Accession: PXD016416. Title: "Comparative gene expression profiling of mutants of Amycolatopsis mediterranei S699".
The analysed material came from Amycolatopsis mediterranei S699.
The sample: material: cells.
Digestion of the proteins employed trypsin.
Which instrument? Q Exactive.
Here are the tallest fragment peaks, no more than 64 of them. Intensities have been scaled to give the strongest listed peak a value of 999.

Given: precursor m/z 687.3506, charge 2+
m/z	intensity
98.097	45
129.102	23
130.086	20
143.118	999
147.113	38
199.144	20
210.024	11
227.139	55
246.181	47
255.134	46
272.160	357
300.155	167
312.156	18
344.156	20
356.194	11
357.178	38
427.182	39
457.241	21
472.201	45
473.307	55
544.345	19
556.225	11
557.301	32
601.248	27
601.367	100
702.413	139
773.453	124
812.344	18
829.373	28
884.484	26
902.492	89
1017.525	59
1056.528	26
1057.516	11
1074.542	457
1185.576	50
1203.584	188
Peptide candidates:
1) (+57.02)-LEGDEATGANIVK: possible
Assignments:
mz,ion
143.118,a1
1074.542,y11
272.160,a2
1203.584,y12
300.155,b2
702.413,y7
773.453,y8
601.367,y6
902.492,y9
1017.525,y10
473.307,y4
1185.576,y12-H2O
246.181,y2
472.201,b4
147.113,y1
357.178,b3
601.248,b5
1056.528,y11-H2O
884.484,y9-H2O
129.102,y1-H2O
130.086,y1-NH3
344.156,internal TGAN
544.345,y5
812.344,b8-H2O
1057.516,y11-NH3
356.194,internal GANI